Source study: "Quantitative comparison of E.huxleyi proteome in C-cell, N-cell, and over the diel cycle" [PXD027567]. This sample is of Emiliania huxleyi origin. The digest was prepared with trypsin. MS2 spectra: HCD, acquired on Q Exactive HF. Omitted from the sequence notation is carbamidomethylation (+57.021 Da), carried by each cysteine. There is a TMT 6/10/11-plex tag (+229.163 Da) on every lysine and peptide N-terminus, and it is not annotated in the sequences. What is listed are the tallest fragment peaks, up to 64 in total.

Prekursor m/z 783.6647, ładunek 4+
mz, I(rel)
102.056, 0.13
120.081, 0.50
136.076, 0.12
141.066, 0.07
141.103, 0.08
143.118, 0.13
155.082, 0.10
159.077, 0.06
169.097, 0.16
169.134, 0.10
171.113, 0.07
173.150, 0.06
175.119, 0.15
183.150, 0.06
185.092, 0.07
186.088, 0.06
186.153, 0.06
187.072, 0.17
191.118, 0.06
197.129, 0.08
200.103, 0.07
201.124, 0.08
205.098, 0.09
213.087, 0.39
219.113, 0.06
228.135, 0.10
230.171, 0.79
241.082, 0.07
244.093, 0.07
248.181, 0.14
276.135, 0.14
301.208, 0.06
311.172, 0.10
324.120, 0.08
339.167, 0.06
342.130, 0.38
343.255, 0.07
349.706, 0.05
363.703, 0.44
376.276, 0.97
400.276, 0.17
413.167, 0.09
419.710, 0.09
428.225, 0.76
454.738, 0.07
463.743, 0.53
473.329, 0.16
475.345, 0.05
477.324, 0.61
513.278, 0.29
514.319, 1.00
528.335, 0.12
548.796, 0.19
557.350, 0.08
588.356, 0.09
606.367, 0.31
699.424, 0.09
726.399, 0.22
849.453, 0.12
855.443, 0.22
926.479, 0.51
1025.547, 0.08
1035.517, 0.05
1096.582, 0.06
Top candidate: GINPDEAVAFGAAVQGGILSGEGGEETK
Confidence: high, 90%
Formula: C130[13C]8H221N33[15N]2O47 | Monoisotopic mass: 3130.6188 Da | Intensity explained: 54% | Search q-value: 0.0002 | Protein's organism: Emiliania huxleyi | Stretches of unproven order: G1-I2, P4-D5, F10-S20, G21-E22, G23-E25
Explained peaks: y1 376.276; y2 477.324; y3 606.367; y6 849.453; y8 1035.517; b2 400.276; b3 514.319; b5 726.399; b6 855.443; b7 926.479; b8 1025.547; b9 1096.582; y3-H2O 588.356; internal GAA 200.103; internal GGI 228.135; internal GEG 244.093; internal AFG 276.135; internal PDE-H2O 324.120; internal PDE 342.130; internal PDEA 413.167; immonium E 102.056; immonium F 120.081; tag ion 230.171